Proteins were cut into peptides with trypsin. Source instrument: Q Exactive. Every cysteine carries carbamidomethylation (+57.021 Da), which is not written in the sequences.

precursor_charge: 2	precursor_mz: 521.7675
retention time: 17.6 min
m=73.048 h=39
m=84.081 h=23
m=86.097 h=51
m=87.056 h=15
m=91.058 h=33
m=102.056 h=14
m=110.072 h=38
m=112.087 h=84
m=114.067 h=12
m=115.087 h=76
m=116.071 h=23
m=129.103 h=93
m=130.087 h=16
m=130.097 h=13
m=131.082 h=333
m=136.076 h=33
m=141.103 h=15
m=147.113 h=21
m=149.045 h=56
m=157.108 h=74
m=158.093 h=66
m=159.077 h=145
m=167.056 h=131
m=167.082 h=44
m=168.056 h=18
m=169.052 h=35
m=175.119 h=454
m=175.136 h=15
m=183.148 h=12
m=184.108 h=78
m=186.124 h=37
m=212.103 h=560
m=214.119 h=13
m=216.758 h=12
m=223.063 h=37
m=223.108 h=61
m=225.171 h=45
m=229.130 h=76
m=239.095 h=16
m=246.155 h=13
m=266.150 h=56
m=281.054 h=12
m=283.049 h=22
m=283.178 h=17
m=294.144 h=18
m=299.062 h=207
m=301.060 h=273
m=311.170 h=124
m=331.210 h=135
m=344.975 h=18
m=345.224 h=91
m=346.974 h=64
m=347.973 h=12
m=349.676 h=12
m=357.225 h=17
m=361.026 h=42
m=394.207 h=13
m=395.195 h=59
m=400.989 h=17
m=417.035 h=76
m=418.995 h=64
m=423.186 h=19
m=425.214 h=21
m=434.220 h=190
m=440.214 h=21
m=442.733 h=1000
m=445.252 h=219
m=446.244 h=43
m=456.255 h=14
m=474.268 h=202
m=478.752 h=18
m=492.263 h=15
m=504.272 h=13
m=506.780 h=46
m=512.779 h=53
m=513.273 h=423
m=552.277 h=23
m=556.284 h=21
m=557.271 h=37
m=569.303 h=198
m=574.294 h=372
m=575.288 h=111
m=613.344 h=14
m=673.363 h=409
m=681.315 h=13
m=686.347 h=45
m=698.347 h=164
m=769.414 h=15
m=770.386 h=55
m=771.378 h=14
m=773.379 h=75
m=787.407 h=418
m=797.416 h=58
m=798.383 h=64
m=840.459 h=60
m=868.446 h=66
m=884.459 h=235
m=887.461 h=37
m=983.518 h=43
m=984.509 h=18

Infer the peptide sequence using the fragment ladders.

Precursor: m/z 521.7675; charge: 2+; neutral mass: 1041.520 Da.

Stepping through the y ions from the C-terminus, beginning from water plus a proton (19.018):
y1 175.119: +156.101 = R
y? 331.210: +156.091 = tentatively R, or G + V, order unknown
y? 445.252: +114.042 = N
y? 574.294: +129.042 = E
y? 673.363: +99.069 = V
y? 787.407: +114.044 = N
y? 884.459: +97.052 = P
Taking the last y ion from MH+ leaves 158.07 = tentatively A + S, or G + T, order unknown

These steps get as far as (158.07 Da)PNVEN(156.091 Da)R, leaving the gaps open.

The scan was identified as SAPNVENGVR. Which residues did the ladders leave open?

SA accounts for the 158.07 gap (calc. 158.069).
GV accounts for the 156.091 gap (calc. 156.090).
Total: 1041.520 Da calculated, 1041.520 Da from the precursor.

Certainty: 0.99
Assignments: {"87.056": "immonium N", "102.056": "immonium E", "112.087": "immonium R-NH3", "131.082": "a2", "157.108": "y1-H2O", "158.093": "y1-NH3", "159.077": "b2", "175.119": "y1", "184.108": "PN-CO internal", "186.124": "NV-CO internal", "212.103": "PN internal", "214.119": "NV internal", "311.170": "PNV internal", "331.210": "y3", "394.207": "y7²⁺", "434.220": "y8-NH3²⁺", "440.214": "PNVE internal", "442.733": "y8²⁺", "445.252": "y4", "556.284": "y5-H2O", "557.271": "y5-NH3", "574.294": "y5", "673.363": "y6", "770.386": "y7-NH3", "787.407": "y7", "884.459": "y8"}
Another precursor seems to contribute: RLSPDEVAR, charge 2, m/z 521.79; its peaks: y2 246.155, y3 345.224, b3 357.225, y4 474.268, b5 569.303, y6 686.347, b6 698.347, y7 773.379, b7 797.416